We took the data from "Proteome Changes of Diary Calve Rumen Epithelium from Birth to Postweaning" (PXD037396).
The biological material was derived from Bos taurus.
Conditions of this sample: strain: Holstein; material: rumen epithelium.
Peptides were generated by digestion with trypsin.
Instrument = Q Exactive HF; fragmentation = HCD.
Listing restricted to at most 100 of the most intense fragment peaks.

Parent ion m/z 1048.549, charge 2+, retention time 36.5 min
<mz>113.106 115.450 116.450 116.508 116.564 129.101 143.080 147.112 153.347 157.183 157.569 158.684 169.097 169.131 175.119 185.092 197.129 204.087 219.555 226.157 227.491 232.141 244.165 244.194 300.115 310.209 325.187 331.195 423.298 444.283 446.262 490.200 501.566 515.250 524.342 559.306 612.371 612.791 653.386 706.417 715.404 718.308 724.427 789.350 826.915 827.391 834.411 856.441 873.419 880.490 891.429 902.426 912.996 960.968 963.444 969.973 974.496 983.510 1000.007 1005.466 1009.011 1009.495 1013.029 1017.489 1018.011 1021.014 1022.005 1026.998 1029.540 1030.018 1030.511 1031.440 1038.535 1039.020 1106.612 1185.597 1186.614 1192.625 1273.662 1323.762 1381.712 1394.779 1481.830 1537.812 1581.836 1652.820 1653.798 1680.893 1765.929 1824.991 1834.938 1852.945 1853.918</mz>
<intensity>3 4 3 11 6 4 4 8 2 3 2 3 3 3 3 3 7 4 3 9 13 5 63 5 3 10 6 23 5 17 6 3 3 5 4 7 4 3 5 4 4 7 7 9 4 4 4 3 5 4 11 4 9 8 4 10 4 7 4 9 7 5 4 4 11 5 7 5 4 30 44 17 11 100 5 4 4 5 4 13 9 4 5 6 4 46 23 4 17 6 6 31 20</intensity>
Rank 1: AAESGAQSAPLRLEGVDISPK (0.99)
Modifications: none
Formula: C89H150N26O32
Bonds covered: 12 of 20
Protein match: Peptidyl-prolyl cis-trans isomerase FKBP4 (FKBP4, Q9TRY0)
Species: Bos taurus
Order not fixed by the main ion series: S4-Q7, P10-E14, G15-V16
Fragment assignments:
y1-H2O	129.101
b2	143.080
y1	147.112
y2-H2O	226.157
y2	244.165
y3	331.195
y4	444.283
y5	559.306
y12-H2O^2	653.386
y7	715.404
b17^2	826.915
y18^2	912.996
y20^2	1013.029
y12	1323.762
b14	1381.712
y13	1394.779
y14	1481.830
b16	1537.812
b17	1652.820
b18	1765.929
y18	1824.991
b19-H2O	1834.938
b19	1852.945